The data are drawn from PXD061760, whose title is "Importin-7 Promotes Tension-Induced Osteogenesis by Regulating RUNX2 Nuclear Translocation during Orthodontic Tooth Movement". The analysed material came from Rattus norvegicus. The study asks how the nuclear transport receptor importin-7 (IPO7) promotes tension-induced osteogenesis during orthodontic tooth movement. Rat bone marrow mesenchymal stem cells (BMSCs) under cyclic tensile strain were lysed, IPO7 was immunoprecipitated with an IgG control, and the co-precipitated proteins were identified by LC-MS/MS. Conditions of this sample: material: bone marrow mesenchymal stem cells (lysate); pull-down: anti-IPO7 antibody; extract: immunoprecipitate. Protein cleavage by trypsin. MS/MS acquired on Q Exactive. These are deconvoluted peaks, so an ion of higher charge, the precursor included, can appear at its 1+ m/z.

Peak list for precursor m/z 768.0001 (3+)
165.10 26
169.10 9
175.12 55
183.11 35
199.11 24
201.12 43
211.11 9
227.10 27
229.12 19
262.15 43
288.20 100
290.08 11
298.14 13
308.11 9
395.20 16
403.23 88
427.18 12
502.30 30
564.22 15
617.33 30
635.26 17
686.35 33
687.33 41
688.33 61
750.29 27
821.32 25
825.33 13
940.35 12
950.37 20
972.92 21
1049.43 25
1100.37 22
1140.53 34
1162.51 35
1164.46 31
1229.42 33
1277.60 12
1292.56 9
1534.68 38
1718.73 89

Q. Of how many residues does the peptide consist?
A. Peptide length = 20 residues.

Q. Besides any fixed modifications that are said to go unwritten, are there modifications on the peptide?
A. No, there is none to report.

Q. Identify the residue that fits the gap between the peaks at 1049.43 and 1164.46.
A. The step is 115.03; aspartate (D) has residue mass 115.03 and matches it.

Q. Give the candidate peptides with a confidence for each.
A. EVEPEPAEEKDVEADEEDSR
Probability correct: 0.99

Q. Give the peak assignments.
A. 175.12 = y(1), 201.12 = a(2), 211.11 = b(2)-18, 229.12 = b(2), 262.15 = y(2), 298.14 = int(EPA), 427.18 = int(EPAE), 635.26 = y(5), 750.29 = y(6), 821.32 = y(7), 950.37 = y(8), 972.92 = y(17)(2+), 1049.43 = y(9), 1164.46 = y(10), 1292.56 = y(11), 1534.68 = b(14)-18, 1718.73 = y(15)

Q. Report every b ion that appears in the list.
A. b2.

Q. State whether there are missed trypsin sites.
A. The peptide has 1, after K10.